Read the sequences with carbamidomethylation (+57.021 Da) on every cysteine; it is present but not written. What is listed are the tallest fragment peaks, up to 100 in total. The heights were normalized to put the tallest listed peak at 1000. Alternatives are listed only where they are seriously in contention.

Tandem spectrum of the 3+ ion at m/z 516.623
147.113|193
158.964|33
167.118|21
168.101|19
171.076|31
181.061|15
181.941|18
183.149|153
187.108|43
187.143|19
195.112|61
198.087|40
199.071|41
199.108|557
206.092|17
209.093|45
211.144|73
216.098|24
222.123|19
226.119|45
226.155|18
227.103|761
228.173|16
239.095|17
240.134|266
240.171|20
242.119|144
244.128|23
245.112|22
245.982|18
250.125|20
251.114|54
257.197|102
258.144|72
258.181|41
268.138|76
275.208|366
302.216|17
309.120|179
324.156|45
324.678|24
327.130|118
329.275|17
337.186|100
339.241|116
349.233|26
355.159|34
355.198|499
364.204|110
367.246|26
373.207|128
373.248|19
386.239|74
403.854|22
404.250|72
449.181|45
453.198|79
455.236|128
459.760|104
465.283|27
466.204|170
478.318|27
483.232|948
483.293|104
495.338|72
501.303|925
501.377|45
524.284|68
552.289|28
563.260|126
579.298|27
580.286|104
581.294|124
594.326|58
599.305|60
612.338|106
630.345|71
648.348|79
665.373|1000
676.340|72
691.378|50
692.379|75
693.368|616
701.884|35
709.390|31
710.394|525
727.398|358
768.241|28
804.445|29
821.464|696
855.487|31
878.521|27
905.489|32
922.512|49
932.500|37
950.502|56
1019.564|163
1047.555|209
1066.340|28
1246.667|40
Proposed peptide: (pyro)-QSQRPLKPEPEKK
P(correct): 0.99
Competing matches: n/a
PTMs: cyclisation to pyroglutamate on the N-terminus
Molecular formula: C68H114N20O21
Monoisotopic mass: 1546.8467 Da
Explained intensity: 87%
Protein: Ribosomal eL28/Mak16 domain-containing protein (MMYC01_208763, A0A175VNZ2)
Species: Madurella mycetomatis
Precursor neutral mass: 1546.847 Da
Order taken from the database: Q1-S2
Identified fragments:
m/z 147.113: y1
m/z 171.076: a2
m/z 181.061: b2-H2O
m/z 183.149: int(PL-CO)
m/z 198.087: int(SQ-H2O)
m/z 199.071: b2
m/z 199.108: int(PE-CO)
m/z 209.093: int(PE-H2O)
m/z 211.144: int(PL)
m/z 216.098: int(SQ)
m/z 226.155: int(KP)
m/z 227.103: int(PE)
m/z 240.134: int(EK-H2O)
m/z 242.119: b4(2+)
m/z 257.197: y2-H2O
m/z 258.144: int(EK)
m/z 258.181: y2-NH3
m/z 275.208: y2
m/z 309.120: b3-H2O
m/z 324.156: int(PEP)
m/z 327.130: b3
m/z 339.241: int(PLK)
m/z 355.198: y6-H2O(2+)
m/z 364.204: y6(2+)
m/z 367.246: int(RPL)
m/z 386.239: y3-H2O
m/z 404.250: y3
m/z 453.198: int(PEPE)
m/z 455.236: a4
m/z 459.760: b8(2+)
m/z 466.204: b4-NH3
m/z 483.232: b4
m/z 483.293: y4-H2O
m/z 495.338: int(RPLK)
m/z 501.303: y4
m/z 524.284: b9(2+)
m/z 552.289: a5
m/z 563.260: b5-NH3
m/z 580.286: b5
m/z 581.294: int(PEPEK)
m/z 612.338: y5-H2O
m/z 630.345: y5
m/z 665.373: a6
m/z 676.340: b6-NH3
m/z 692.379: b12-H2O(2+)
m/z 693.368: b6
m/z 709.390: y6-H2O
m/z 710.394: y12-NH3(2+)
m/z 727.398: y6
m/z 804.445: b7-NH3
m/z 821.464: b7
m/z 855.487: y7
m/z 1019.564: a9
m/z 1047.555: b9

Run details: The sample was sourced from Madurella mycetomatis. The sample: strain: MM55; material: mycelia; treatment: iron limitation; time: 7 days; medium: iron-deplete yeast nitrogen base with glucose and glutamine, pH 6.5; extract: SDS lysate, FASP tryptic digest. Protein cleavage by trypsin. Data were collected with HCD fragmentation on Q Exactive.